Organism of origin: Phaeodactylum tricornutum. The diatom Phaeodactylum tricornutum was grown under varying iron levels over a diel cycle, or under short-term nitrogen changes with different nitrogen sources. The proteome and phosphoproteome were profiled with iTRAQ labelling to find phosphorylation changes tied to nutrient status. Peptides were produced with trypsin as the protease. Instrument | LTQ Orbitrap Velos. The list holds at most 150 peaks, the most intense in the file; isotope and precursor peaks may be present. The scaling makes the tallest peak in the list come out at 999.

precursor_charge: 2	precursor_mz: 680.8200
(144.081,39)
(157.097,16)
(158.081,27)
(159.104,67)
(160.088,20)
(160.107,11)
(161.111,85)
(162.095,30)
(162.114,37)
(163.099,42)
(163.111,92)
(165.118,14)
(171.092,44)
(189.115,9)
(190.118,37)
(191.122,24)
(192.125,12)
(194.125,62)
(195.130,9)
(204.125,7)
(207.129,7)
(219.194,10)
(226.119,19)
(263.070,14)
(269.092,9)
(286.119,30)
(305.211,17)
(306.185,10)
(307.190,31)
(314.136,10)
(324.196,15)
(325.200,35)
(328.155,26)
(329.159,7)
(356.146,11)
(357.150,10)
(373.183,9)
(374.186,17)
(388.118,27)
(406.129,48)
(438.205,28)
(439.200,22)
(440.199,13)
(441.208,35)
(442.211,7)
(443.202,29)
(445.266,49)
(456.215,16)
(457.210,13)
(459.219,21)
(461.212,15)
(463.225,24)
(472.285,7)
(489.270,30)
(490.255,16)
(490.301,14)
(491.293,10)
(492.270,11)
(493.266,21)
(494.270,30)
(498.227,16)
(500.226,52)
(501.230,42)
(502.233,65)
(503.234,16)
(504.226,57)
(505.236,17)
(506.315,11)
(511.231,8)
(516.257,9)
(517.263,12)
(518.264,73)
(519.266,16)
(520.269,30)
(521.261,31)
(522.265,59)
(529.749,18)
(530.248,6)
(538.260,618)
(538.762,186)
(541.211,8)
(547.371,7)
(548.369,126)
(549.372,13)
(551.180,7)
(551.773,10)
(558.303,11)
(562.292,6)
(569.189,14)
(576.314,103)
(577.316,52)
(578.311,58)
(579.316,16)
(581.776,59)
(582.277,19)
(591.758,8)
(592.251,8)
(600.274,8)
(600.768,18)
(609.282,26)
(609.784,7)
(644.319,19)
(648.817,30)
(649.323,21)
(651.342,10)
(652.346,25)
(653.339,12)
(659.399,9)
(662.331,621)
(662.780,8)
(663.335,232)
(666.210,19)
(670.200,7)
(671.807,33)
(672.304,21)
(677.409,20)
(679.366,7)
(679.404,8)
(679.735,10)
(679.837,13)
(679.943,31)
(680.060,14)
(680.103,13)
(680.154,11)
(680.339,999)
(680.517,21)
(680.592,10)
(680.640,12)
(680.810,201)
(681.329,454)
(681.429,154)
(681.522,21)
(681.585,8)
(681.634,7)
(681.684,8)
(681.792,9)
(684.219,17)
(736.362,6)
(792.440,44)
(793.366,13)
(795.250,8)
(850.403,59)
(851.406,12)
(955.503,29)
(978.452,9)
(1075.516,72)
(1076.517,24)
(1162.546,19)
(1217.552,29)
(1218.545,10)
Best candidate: (ac)-TDM(ox)YDEPK(itraq8)
Posterior probability: 0.90
Close rivals: none in contention
Formula: C51[13C]7H89N12[15N]O22S; Monoisotopic mass: 1359.6171 Da; Mass error: +6.1 ppm; Cleavages seen: 6 of 7; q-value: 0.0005; Order taken from the database: P7-K8
Fragment assignments: 305.211 (cleaved tag); 388.118 (b(3)-H2O); 406.129 (b(3)); 548.369 (y(2)); 549.372 (y(2) iso1); 551.180 (b(4)-H2O); 551.773 (y(6)^2); 569.189 (b(4)); 600.274 (y(7)-H2O^2); 600.768 (y(7)-NH3^2); 609.282 (y(7)^2); 609.784 (y(7)^2 iso1); 648.817 (parent-CH4SO^2); 649.323 (parent-CH4SO^2 iso1); 659.399 (y(3)-H2O); 666.210 (b(5)-H2O); 671.807 (parent-H2O^2); 672.304 (parent-H2O^2 iso1); 677.409 (y(3)); 680.810 (parent^2); 684.219 (b(5)); 792.440 (y(4)); 795.250 (b(6)-H2O); 955.503 (y(5)); 1217.552 (y(7)); 1218.545 (y(7) iso1)